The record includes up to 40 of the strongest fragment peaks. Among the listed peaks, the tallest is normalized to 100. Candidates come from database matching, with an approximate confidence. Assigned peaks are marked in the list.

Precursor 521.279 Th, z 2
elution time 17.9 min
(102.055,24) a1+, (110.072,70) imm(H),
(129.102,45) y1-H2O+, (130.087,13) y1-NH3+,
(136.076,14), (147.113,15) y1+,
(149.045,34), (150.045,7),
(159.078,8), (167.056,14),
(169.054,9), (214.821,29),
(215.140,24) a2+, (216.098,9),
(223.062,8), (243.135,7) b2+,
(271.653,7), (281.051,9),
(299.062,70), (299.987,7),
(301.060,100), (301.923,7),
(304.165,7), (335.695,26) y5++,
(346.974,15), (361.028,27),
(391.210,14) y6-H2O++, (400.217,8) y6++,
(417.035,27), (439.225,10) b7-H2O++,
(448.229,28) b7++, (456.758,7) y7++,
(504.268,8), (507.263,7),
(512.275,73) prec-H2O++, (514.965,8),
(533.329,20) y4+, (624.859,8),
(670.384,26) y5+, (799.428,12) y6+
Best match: ELEHMVRK (firm, 98%)
PTMs: none; Molecular formula: C44H76N14O13S; Share of listed intensity explained: 49%; Source protein: D-aminoacyl-tRNA deacylase 1 (Dtd1, Q9DD18); Protein positions: 41-48; Protein's organism: Mus musculus; Order not fixed by the main ion series: M5-R7

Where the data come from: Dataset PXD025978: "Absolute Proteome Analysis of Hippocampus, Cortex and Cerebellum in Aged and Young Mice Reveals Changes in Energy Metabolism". The specimen is from Mus musculus. Experimental condition: strain: C57BL/10J; extract: SDS lysate, MED FASP LysC and trypsin digest. The proteins had been digested by trypsin. Instrument: Q Exactive HF; fragmentation: HCD.